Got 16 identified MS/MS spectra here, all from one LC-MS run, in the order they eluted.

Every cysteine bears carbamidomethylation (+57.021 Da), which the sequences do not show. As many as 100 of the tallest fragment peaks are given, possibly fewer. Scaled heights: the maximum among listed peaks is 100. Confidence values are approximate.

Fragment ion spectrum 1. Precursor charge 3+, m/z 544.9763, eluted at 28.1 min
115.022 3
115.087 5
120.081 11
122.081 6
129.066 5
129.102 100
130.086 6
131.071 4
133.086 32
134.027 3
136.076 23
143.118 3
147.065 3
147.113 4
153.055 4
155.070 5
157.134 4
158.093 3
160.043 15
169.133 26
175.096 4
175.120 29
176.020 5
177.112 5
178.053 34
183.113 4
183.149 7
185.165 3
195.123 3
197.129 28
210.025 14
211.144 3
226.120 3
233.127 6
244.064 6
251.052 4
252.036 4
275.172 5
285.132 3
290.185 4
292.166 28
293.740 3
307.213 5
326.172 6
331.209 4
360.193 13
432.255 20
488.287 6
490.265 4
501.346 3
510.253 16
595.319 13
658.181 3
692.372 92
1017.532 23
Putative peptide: KPVYKPLDPYTGVR [firm]
PTMs: none
Molecular formula: C77H121N19O20
Monoisotopic mass: 1631.9035 Da
Mass error: +2.2 ppm
Bonds covered: 7 of 13
What each peak is: y6 692.37, y1 175.12, y9 1017.53, imm. Y 136.08, y4 432.26, internal PVY 360.19, y5 595.32, internal PLD 326.17, b4 488.29, b3-H2O 307.21, y3 331.21, y1-NH3 158.09

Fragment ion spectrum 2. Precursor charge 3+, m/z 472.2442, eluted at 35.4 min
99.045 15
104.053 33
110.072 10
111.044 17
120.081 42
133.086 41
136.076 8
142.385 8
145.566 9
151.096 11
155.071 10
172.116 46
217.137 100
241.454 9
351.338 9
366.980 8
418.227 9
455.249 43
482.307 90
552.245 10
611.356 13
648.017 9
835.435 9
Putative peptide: MLFSTSHEPLPR [good]
PTMs: none
Molecular formula: C63H99N17O18S
Monoisotopic mass: 1413.7075 Da
Mass error: +2.3 ppm
Bonds covered: 3 of 11
What each peak is: a2 217.14, y4 482.31, imm. F 120.08, imm. M 104.05, y5 611.36, imm. H 110.07, y7 835.44, y7^2 418.23

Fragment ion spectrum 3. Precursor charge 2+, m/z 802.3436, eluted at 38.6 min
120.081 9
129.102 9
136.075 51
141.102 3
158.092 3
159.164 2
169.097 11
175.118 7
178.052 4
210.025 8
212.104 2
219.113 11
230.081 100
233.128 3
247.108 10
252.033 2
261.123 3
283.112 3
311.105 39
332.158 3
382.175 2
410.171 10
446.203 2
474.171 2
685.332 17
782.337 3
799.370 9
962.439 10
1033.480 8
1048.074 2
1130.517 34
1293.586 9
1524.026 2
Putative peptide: YM[+15.9949]YPAYNPYSYR [firm]
PTMs: oxidation on M2
Molecular formula: C76H98N16O21S
Monoisotopic mass: 1602.6813 Da
Mass error: -5.4 ppm
Bonds covered: 7 of 11
What each peak is: imm. Y 136.08, b2 311.11, y9 1130.52, y5 685.33, internal PA 169.10, b3-CH4SO 410.17, b2-CH4SO 247.11, y7 962.44, y6 799.37, y10 1293.59, y8 1033.48, y1 175.12, internal PA-CO 141.10, internal YP-CO 233.13, internal YPA 332.16, y1-NH3 158.09, y6-NH3 782.34, a2 283.11, internal YP 261.12, b3 474.17, internal PAYN 446.20, internal NP 212.10

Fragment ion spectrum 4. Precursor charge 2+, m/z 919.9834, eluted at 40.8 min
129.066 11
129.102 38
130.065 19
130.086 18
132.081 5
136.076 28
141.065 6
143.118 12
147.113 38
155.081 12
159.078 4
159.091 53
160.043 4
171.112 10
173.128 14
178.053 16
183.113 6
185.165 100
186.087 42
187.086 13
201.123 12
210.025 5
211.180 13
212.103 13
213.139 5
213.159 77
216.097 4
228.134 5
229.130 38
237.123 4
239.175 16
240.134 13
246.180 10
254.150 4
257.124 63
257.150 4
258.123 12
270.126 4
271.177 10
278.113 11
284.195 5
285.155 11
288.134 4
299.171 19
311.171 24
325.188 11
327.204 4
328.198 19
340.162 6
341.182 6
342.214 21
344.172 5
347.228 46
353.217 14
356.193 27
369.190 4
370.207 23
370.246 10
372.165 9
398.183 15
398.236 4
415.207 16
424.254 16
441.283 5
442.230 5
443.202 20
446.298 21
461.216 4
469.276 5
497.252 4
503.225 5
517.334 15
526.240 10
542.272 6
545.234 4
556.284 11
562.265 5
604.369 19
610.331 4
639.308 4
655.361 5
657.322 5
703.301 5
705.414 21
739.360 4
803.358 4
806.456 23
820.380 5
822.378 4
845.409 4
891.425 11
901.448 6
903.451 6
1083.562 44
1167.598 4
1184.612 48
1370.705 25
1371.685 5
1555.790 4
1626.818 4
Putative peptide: IVAGGAWTYNTTSAVTVK [firm]
PTMs: none
Molecular formula: C83H131N21O26
Monoisotopic mass: 1837.9574 Da
Mass error: -2.8 ppm
Bonds covered: 14 of 17
What each peak is: a2 185.17, b2 213.16, internal AGGA 257.12, imm. W 159.09, y11 1184.61, y3 347.23, y10 1083.56, internal AGG 186.09, y1-H2O 129.10, y1 147.11, imm. Y 136.08, y12 1370.71, y8 806.46, y4 446.30, y7 705.41, y6 604.37, y1-NH3 130.09, y5 517.33, internal VT-CO 173.13, internal AW 258.12, internal VT 201.12, internal VA-CO 143.12, internal AG 129.07, internal YN 278.11, internal VAGG 285.16, internal VA 171.11, a5 370.25, y2 246.18, internal GGAW 372.17, internal SA-H2O 141.07, b9-H2O 901.45, internal VT-H2O 183.11, internal VAG 228.13, b6 469.28, a6 441.28, b7 655.36, b3 284.20, y11-NH3 1167.60, internal SA 159.08, internal NT 216.10, internal WT-H2O 270.13, y16 1626.82, y15 1555.79, b5 398.24, internal WT 288.13

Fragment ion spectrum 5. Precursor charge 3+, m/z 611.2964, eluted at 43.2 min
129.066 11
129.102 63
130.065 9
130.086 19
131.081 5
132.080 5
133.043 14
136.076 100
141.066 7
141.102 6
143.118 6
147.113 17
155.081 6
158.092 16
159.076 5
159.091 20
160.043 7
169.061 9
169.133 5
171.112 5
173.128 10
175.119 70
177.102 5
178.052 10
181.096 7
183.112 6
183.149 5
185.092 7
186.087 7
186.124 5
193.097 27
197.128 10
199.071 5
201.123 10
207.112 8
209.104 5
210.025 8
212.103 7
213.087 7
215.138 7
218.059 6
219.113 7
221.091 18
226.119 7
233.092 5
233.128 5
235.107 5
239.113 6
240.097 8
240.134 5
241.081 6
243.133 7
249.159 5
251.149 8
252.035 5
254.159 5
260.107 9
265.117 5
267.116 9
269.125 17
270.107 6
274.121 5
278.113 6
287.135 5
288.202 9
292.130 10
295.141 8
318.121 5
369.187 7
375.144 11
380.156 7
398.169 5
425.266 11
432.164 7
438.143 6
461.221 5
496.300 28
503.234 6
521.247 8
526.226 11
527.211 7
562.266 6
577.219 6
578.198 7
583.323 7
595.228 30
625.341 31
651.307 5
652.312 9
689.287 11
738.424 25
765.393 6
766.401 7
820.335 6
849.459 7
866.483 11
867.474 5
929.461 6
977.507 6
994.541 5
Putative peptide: QGTQEYMQQLEAHLR [firm]
PTMs: none
Molecular formula: C77H122N24O26S
Monoisotopic mass: 1830.8683 Da
Mass error: -0.5 ppm
Bonds covered: 10 of 14
What each peak is: imm. Y 136.08, y1 175.12, y5 625.34, y4 496.30, y6 738.42, b3-H2O 269.13, a2 158.09, y3 425.27, b5-H2O 526.23, b6-H2O 689.29, y7 866.48, b2-NH3 169.06, y2 288.20, b5-NH3 527.21, y7-NH3 849.46, b2 186.09, b7-H2O 820.34, b3-NH3 270.11, y8-NH3 977.51, b4-NH3 398.17, y8 994.54, b3 287.14

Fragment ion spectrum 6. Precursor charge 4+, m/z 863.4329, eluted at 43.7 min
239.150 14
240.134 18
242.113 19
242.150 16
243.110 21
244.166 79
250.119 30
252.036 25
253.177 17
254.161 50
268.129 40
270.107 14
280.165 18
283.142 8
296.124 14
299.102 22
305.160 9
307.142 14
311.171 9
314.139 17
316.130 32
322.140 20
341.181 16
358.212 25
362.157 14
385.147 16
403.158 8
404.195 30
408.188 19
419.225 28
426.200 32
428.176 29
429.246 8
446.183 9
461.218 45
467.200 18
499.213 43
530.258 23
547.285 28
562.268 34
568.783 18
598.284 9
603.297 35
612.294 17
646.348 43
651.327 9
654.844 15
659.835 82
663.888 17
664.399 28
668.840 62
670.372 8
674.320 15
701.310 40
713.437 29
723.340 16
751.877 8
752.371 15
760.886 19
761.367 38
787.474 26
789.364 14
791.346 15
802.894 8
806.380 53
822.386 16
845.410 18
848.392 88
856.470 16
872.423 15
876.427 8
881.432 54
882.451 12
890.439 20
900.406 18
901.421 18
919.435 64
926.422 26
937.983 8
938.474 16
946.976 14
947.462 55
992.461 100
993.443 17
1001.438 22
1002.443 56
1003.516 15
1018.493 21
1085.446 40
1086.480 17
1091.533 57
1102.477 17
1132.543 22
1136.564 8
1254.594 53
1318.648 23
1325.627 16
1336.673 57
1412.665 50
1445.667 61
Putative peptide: NQHSPHPQPLSIPSTASLLPSENAVSSNMANPK [firm]
PTMs: none
Molecular formula: C147H236N44O50S
Monoisotopic mass: 3449.6998 Da
Mass error: +0.8 ppm
Bonds covered: 20 of 32
What each peak is: y8 848.39, b12-H2O^2 659.84, y2 244.17, b12^2 668.84, y14 1445.67, b12 1336.67, y9 947.46, b17-H2O^2 881.43, internal PSENA 499.21, b6 701.31, y7 761.37, b11-H2O^2 603.30, internal PSEN 428.18, b8 926.42, y3 358.21, b12-H2O 1318.65, y11 1132.54, y10 1018.49, b2 243.11, b17^2 890.44, b14^2 760.89, b4 467.20, b10^2 568.78, b11^2 612.29, b18-NH3^2 938.47, y14^2 723.34, y3-NH3 341.18, y6 674.32, b19^2 1003.52, b14-NH3^2 752.37, b18^2 946.98, b3-H2O 362.16, internal PSENAV 598.28, y4 429.25, internal ANP 283.14, b14-H2O^2 751.88, b18-H2O^2 937.98, b15-NH3^2 802.89, b10 1136.56

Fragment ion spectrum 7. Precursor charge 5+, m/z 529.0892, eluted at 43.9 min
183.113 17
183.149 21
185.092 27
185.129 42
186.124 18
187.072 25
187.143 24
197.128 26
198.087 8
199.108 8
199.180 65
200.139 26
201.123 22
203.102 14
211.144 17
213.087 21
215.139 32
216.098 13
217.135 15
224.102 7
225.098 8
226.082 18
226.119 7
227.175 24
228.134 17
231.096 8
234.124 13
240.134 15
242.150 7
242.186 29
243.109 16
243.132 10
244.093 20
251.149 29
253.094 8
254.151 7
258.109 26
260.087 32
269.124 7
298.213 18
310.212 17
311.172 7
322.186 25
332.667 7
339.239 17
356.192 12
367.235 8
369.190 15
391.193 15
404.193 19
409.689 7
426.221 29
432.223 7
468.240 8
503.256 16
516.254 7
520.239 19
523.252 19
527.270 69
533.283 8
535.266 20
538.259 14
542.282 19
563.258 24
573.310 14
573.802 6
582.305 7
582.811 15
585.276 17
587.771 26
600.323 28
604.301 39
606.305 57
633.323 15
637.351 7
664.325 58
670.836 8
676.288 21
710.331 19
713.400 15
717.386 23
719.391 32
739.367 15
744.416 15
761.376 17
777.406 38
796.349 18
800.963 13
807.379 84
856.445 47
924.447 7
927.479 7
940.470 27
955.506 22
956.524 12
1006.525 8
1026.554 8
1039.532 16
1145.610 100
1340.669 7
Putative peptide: LAIISPTNQILHSDVVYLHTGHGR [good]
PTMs: none
Molecular formula: C118H189N35O34
Monoisotopic mass: 2640.4136 Da
Mass error: -1.5 ppm
Bonds covered: 10 of 23
What each peak is: y5 527.27, y6 664.33, b2 185.13, y7 777.41, y4 426.22, y8 940.47, b3 298.21, y9 1039.53, y13^2 739.37, y12^2 670.84, y6^2 332.67, y12 1340.67
Another precursor seems to contribute: SGITTEEIDHAVHLACISR/4 at m/z 528.02, with y4 535.27, y5 606.31, y7 856.45, y8 955.51, y9 1026.55

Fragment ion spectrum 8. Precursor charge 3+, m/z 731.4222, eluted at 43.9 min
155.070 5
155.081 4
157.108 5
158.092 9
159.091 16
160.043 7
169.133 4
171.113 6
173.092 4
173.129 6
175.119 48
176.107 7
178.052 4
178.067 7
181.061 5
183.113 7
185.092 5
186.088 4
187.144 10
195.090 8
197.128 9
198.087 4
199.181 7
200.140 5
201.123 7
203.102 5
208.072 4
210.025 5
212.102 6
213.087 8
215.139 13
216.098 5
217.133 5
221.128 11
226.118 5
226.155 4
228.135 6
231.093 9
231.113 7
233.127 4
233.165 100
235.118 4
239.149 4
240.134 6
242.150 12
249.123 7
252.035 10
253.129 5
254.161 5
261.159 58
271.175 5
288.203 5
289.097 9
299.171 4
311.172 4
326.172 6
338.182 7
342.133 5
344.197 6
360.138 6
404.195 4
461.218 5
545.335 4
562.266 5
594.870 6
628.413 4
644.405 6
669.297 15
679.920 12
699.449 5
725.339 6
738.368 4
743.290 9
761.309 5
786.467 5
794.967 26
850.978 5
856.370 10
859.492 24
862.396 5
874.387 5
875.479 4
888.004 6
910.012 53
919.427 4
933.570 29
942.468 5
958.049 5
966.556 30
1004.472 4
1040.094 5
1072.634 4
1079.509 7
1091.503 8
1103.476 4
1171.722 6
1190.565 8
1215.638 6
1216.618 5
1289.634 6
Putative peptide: LFITEETAVVRPHAVAAVLR [firm]
PTMs: none
Molecular formula: C100H166N28O27
Monoisotopic mass: 2191.2477 Da
Mass error: -1.3 ppm
Bonds covered: 14 of 19
What each peak is: a2 233.17, b2 261.16, y17^2 910.01, y1 175.12, y18^2 966.56, y9 933.57, y15^2 794.97, y16^2 859.49, internal IT 215.14, y13^2 679.92, internal AVA 242.15, internal IT-CO 187.14, internal IT-H2O 197.13, y1-NH3 158.09, y12^2 644.41, internal TEE 360.14, y11^2 594.87, internal AV 171.11, internal RP 254.16, y2 288.20, y19^2 1040.09, y2-NH3 271.18, y16-NH3^2 850.98, y7 699.45, y18-NH3^2 958.05, y1-H2O 157.11, y10^2 545.34, y10-NH3 1072.63, y6 628.41, internal TA-H2O 155.08, internal PH 235.12, internal TA 173.09

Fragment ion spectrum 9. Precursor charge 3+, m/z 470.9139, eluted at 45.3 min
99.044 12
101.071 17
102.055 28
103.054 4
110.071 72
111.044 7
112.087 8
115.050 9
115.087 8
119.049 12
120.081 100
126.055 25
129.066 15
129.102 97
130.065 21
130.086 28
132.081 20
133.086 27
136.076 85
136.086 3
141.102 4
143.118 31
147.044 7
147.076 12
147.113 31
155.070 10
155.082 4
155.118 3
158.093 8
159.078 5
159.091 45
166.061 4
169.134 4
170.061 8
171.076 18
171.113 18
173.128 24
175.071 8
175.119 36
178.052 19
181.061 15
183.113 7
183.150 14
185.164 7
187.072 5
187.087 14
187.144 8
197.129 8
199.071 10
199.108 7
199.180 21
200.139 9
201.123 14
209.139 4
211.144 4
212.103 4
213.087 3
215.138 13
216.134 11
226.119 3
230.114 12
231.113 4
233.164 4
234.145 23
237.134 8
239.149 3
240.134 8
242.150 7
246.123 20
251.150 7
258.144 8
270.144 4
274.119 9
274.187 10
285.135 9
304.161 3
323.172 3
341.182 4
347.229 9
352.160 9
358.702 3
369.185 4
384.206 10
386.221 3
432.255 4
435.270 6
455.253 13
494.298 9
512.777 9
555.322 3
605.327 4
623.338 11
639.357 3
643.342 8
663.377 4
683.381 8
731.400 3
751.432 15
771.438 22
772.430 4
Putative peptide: ESGLSWKEFLSK [firm]
PTMs: none
Molecular formula: C65H99N15O20
Monoisotopic mass: 1409.7191 Da
Mass error: +0.6 ppm
Bonds covered: 7 of 11
What each peak is: imm. F 120.08, y1-H2O 129.10, imm. W 159.09, y1 147.11, a1 102.06, y1-NH3 130.09, y2 234.15, y6 751.43, y2-H2O 216.13, y5 623.34, b2-H2O 199.07, y8^2 512.78, y4 494.30, y3 347.23, internal SGL-H2O 240.13, internal SGL 258.14, y5-H2O 605.33

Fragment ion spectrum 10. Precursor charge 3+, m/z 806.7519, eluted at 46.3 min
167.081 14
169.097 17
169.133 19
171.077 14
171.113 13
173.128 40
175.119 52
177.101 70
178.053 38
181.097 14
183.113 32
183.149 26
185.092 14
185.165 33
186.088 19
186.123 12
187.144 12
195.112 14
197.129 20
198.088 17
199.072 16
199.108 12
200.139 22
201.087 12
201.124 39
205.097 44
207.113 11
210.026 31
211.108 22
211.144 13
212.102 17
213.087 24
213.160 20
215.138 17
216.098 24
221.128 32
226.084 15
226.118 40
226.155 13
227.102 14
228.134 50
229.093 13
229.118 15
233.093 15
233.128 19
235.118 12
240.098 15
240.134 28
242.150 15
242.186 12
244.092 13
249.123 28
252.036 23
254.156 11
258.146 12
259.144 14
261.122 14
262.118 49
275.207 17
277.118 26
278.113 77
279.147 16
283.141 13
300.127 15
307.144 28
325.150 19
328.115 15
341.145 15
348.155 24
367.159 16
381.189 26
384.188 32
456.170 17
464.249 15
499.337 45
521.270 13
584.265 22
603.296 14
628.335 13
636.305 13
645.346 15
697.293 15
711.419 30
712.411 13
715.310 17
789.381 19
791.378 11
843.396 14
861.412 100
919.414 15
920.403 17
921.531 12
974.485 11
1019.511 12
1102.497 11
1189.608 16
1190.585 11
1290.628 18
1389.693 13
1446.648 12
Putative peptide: INNAAFEAVVVTNTIPQDDKMK [good]
PTMs: none
Molecular formula: C105H172N28O35S
Monoisotopic mass: 2417.2261 Da
Mass error: +3.2 ppm
Bonds covered: 8 of 21
What each peak is: y7 861.41, b2 228.13, b2-NH3 211.11, a2 200.14, b3-NH3 325.15, y11 1290.63, y10 1189.61, y2-NH3 261.12, y7-H2O 843.40, y3-NH3^2 195.11, y4 521.27, y5 636.31, y12 1389.69, y8 974.49

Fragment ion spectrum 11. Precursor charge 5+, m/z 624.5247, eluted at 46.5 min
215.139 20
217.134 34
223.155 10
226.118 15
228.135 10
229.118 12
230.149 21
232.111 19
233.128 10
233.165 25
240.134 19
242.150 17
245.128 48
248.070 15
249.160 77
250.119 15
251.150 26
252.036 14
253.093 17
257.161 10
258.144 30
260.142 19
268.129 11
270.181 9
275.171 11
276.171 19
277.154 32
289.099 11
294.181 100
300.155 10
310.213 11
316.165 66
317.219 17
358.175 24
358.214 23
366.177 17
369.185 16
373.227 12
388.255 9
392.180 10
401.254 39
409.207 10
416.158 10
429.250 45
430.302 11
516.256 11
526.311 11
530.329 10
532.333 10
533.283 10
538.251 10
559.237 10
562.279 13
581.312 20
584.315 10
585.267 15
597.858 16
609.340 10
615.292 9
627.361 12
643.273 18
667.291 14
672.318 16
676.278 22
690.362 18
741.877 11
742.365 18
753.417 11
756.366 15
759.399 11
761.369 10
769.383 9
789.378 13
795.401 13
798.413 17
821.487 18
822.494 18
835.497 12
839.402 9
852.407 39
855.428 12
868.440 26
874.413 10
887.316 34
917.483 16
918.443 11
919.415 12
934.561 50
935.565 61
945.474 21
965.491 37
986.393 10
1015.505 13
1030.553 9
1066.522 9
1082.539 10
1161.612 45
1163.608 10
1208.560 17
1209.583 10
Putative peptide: APFIPTSCVNYDHLITKPVLGKEEDFK [firm]
PTMs: only the fixed ones
Molecular formula: C143H220N34O42S
Monoisotopic mass: 3117.5845 Da
Mass error: +0.8 ppm
Bonds covered: 13 of 26
What each peak is: y2 294.18, b3 316.17, b4 429.25, y10 1161.61, a4 401.25, y7 852.41, y8 965.49, y2-NH3 277.15, internal PFI 358.21, y10^2 581.31, y2-H2O 276.17, internal DHL 366.18, y5 667.29, y6 795.40, b6 627.36, b5 526.31, internal PVL 310.21, y3-NH3 392.18, b6-H2O 609.34, y4 538.25, b8 874.41, y3 409.21, internal YDH 416.16, internal VLG 270.18

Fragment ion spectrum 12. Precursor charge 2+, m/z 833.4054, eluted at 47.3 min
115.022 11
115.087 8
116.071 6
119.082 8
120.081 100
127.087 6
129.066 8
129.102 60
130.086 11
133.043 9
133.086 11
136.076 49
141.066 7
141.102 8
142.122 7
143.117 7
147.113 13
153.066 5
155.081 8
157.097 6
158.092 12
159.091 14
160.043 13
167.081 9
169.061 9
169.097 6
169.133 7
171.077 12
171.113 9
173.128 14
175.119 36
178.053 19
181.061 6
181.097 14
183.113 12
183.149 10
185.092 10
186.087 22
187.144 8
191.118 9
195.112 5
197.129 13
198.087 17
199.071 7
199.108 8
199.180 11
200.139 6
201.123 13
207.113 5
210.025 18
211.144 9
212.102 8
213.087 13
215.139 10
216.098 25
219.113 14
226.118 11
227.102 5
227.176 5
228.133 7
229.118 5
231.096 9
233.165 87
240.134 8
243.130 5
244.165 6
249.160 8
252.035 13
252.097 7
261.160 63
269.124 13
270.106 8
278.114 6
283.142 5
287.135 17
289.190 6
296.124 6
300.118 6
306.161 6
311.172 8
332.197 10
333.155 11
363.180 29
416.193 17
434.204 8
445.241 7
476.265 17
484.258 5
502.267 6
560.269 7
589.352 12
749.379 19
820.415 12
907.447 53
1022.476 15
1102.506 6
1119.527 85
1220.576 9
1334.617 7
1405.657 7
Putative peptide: IFANTPDSACLLGMR [firm]
PTMs: only the fixed ones
Molecular formula: C71H116N20O22S2
Monoisotopic mass: 1664.8014 Da
Mass error: -3.1 ppm
Bonds covered: 13 of 14
What each peak is: imm. F 120.08, a2 233.17, y10 1119.53, b2 261.16, y8 907.45, y1 175.12, y3 363.18, internal NT 216.10, internal AN 186.09, y6 749.38, internal ANT 287.14, y4 476.27, internal NT-H2O 198.09, y9 1022.48, internal TP-H2O 181.10, internal FA 219.11, internal ANT-H2O 269.12, internal PD 213.09, y1-NH3 158.09, y7 820.42, y5 589.35, internal FAN 333.16, internal LL-CO 199.18, internal PD-CO 185.09, b3 332.20, imm. C(cam) 133.04, internal LG 171.11, y11 1220.58, internal FA-CO 191.12, internal FANT 434.20, internal TP 199.11, y13 1405.66, y12 1334.62, internal LG-CO 143.12, y10^2 560.27, y10-NH3 1102.51, internal PDS 300.12, y2 306.16, internal LL 227.18

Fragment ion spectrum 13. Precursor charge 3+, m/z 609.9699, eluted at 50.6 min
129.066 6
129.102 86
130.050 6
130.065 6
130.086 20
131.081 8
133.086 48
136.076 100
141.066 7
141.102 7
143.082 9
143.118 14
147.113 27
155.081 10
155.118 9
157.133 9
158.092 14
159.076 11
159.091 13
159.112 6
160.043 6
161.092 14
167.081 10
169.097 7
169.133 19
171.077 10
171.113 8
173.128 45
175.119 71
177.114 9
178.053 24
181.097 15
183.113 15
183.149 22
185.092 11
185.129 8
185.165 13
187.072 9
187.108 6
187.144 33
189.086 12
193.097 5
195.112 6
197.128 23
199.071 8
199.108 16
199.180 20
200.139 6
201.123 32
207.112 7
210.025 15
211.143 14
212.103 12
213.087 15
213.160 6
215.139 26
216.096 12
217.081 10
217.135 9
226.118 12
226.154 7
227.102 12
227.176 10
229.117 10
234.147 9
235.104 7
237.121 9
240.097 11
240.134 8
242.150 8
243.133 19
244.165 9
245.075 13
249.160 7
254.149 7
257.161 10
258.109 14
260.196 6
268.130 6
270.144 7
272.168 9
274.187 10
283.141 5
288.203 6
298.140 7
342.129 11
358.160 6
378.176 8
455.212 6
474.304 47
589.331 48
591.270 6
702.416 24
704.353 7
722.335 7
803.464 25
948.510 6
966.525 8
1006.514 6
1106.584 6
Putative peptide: TSSIADEGTYTLDSIVR [firm]
PTMs: none
Molecular formula: C77H126N20O31
Monoisotopic mass: 1826.8898 Da
Mass error: -1.0 ppm
Bonds covered: 8 of 16
What each peak is: imm. Y 136.08, y1 175.12, y5 589.33, y4 474.30, y7 803.46, y6 702.42, y1-NH3 158.09, b3-H2O 258.11, a2 161.09, b2 189.09, b2-H2O 171.08, y2 274.19, y2-NH3 257.16, y8 966.53, y10-H2O 1106.58, y8-H2O 948.51

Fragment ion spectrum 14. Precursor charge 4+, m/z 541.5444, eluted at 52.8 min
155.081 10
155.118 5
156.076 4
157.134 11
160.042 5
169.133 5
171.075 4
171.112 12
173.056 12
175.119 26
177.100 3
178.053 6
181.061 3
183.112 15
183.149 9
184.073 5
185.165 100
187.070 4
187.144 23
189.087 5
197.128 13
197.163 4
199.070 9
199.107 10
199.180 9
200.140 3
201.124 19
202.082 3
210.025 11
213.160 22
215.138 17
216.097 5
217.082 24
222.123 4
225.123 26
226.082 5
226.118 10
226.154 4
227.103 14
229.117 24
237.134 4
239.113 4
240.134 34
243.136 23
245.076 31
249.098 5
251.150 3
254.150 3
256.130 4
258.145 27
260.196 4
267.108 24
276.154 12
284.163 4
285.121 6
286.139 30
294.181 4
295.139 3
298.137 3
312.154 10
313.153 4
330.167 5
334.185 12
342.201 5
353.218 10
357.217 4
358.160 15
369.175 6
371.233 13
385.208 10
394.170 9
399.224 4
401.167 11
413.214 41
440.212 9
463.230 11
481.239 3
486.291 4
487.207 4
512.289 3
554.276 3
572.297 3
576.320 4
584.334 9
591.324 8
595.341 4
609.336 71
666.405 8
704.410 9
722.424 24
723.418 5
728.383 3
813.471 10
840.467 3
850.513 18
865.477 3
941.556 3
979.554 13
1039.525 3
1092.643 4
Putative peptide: VIDGLDTLDELEKLPVHEK [firm]
PTMs: none
Molecular formula: C96H159N23O33
Monoisotopic mass: 2162.1471 Da
Mass error: +0.7 ppm
Bonds covered: 10 of 18
What each peak is: a2 185.17, y5 609.34, y3 413.21, internal IDG 286.14, y2-H2O 258.15, y6 722.42, b2 213.16, y7 850.51, internal LDE 358.16, y8 979.55, internal PVH 334.19, y2 276.15, internal PVHE 463.23, internal DGLD 401.17, b4 385.21, internal LDT-H2O 312.15, y6-H2O 704.41, y5-H2O 591.32, internal LDT 330.17, y9 1092.64, internal IDGL 399.22, internal DELE 487.21, y4 512.29

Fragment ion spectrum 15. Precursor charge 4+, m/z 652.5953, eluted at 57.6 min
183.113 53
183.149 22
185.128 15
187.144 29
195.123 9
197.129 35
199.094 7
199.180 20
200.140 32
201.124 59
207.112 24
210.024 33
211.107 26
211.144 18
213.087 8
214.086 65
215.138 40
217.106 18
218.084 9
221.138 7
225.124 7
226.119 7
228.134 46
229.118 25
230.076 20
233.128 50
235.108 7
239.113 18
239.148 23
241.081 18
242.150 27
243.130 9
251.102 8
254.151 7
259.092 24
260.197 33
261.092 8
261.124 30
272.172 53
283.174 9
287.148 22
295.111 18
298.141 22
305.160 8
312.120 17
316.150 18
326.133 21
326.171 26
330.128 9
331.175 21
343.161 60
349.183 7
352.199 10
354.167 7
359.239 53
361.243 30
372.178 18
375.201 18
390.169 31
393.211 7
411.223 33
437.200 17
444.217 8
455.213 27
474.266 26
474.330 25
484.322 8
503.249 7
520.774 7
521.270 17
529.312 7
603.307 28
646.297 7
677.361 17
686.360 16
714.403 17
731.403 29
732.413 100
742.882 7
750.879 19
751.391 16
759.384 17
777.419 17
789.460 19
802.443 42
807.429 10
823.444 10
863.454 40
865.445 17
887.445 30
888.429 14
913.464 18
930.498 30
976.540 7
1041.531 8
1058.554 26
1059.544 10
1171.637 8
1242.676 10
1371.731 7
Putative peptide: FM[+15.9949]TLHLQKPYEINLMEELTLK [firm]
PTMs: oxidation on M2
Molecular formula: C119H191N27O34S2
Monoisotopic mass: 2606.3488 Da
Mass error: +1.3 ppm
Bonds covered: 10 of 20
What each peak is: y6 732.41, y7 863.45, y2 260.20, y3 361.24, b7 887.45, y4 474.33, b12-NH3^2 750.88, b2 295.11, y6-H2O 714.40, b6 759.38, b7-CH4SO 823.44, y8 976.54, b5 646.30

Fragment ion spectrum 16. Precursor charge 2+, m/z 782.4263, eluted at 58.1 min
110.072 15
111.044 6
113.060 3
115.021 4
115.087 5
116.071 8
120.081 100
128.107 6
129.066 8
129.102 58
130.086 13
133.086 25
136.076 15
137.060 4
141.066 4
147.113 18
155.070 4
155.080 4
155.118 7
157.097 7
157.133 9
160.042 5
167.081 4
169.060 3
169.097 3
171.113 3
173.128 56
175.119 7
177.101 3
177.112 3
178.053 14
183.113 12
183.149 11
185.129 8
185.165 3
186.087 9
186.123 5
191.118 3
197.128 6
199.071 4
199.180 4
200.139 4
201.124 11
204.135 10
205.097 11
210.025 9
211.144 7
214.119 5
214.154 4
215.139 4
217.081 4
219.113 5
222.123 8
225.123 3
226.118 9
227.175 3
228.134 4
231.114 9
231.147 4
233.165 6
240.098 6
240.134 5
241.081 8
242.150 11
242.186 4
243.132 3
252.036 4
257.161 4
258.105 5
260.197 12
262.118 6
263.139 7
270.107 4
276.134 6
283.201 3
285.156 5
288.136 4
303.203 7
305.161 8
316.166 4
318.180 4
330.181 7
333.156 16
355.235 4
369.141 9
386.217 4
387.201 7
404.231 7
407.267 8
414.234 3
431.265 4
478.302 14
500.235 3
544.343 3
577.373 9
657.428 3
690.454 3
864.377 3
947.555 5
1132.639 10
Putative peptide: GAFGVGQEQIVAFLK [firm]
PTMs: none
Molecular formula: C73H114N18O20
Monoisotopic mass: 1562.8457 Da
Mass error: -4.9 ppm
Bonds covered: 11 of 14
What each peak is: imm. F 120.08, y1-H2O 129.10, y1 147.11, b4 333.16, y4 478.30, y1-NH3 130.09, y2 260.20, y10 1132.64, y5 577.37, a4 305.16, b2 129.07, y3 407.27, b3 276.13, internal VGQ 285.16, y8 947.56, internal GVG 214.12, internal IVAF 431.27, internal VAF 318.18, y2-H2O 242.19, y6 690.45

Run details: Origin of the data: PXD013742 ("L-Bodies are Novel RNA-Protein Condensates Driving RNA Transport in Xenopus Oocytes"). Source species: Xenopus laevis. The study isolates L-bodies, RNA-protein condensates involved in RNA localization in Xenopus oocytes, and characterizes their proteome. Cross-linked stage II oocyte lysate was separated by size-exclusion chromatography, and void-volume fraction pools were immunoprecipitated with antibodies against an hnRNP protein or Staufen, or with control IgG, for LC-MS/MS. Formaldehyde cross-linked oocyte lysate, Sephacryl S400 size-exclusion, immunoprecipitation of void fractions, tryptic digestion, C18 Sep-Pak desalting; 90 min reversed-phase C18 gradient on Agilent 1200 HPLC with Q Exactive Plus. Conditions of this sample: material: oocyte lysate, cross-linked, size-exclusion void-volume fractions; time: stage II oocyte. Enzyme: trypsin.